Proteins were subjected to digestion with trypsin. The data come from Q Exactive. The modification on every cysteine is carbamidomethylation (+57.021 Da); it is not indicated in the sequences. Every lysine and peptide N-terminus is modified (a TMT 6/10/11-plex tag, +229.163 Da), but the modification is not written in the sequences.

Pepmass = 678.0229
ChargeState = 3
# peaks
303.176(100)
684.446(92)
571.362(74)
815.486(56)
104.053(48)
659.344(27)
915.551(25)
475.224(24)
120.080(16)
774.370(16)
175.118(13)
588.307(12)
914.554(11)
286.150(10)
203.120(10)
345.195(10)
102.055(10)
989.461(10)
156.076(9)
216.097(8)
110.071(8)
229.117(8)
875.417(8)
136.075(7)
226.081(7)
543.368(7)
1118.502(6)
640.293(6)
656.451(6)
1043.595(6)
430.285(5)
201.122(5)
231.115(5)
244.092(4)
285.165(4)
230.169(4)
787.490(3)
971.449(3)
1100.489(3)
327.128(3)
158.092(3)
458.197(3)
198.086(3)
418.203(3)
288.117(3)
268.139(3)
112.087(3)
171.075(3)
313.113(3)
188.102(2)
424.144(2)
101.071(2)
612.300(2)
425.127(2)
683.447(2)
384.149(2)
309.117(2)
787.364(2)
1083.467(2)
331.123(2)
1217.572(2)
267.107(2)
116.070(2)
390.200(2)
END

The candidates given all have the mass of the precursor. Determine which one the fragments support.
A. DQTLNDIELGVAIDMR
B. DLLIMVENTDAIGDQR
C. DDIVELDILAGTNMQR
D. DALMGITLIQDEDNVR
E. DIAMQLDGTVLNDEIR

Choose B, DLLIMVENTDAIGDQR. Matched b and y fragment ions: 2 for A, 17 for B, 3 for C, 2 for D and 2 for E.

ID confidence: 99%
Assignments: Q immonium 101.071, E immonium 102.055, M immonium 104.053, R-NH3 immonium 112.087, y1-NH3 158.092, y1 175.118, int NT-CO 188.102, int NT-H2O 198.086, int VE-CO 201.122, int MV-CO 203.120, int NT 216.097, int EN-H2O 226.081, int VE 229.117, cleaved tag 230.169, int MV 231.115, int EN 244.092, y2-H2O 285.165, y2-NH3 286.150, int TDA 288.117, y2 303.176, int NTD-H2O 313.113, int NTD 331.123, b1 345.195, y3 418.203, a2 430.285, y4-NH3 458.197, y4 475.224, a3 543.368, b3 571.362, y5 588.307, a4 656.451, y6 659.344, b4 684.446, y7 774.370, a5 787.490, b5 815.486, y8 875.417, b6 914.554, y9-H2O 971.449, y9 989.461, b7 1043.595, y10-H2O 1100.489, y10 1118.502, y11 1217.572